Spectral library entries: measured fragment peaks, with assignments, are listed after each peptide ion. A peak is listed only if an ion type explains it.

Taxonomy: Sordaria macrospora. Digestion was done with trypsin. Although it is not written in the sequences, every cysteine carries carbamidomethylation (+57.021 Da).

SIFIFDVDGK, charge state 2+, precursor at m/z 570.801
84.081 [237] imm(K-NH3)
86.097 [2688] imm(L/I)
120.081 [3892] imm(F)
147.113 [326] y1
173.128 [10000] a2
186.124 [178] y2-H2O
201.123 [3521] b2
204.134 [1356] y2
233.165 [3472] int IF-CO
261.160 [1370] int IF
263.103 [436] int FD
301.151 [164] y3-H2O
319.161 [1593] y3
348.191 [1542] b3
362.170 [247] int FDV
376.189 [328] int IFD
400.218 [249] y4-H2O
418.230 [1486] y4
477.197 [614] int FDVD
523.255 [641] int FIFD
533.256 [1307] y5
662.308 [148] y6-H2O
680.325 [5918] y6
793.410 [2158] y7
922.471 [215] y8-H2O
940.474 [3601] y8
Reliability: high, 99%

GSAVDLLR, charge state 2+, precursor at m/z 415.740
60.045 [278] imm(S)
72.081 [2715] imm(V)
86.097 [1570] imm(L/I)
117.066 [1892] a2
127.051 [431] b2-H2O
143.118 [3530] int AV-CO
145.061 [2043] b2
159.077 [456] int SA
171.113 [1204] int AV
175.119 [2108] y1
198.087 [4944] b3-H2O
201.124 [285] int DL-CO
215.102 [217] int VD
229.118 [524] int DL
271.175 [494] y2-NH3
286.140 [333] int AVD
287.170 [662] a4
288.203 [944] y2
308.194 [227] y5++
315.167 [415] b4
328.187 [147] int VDL
401.287 [3838] y3
406.735 [1173] precursor-H2O++
499.289 [176] y4-NH3
516.315 [10000] y4
615.382 [4736] y5
686.419 [1997] y6
Reliability: high, 99%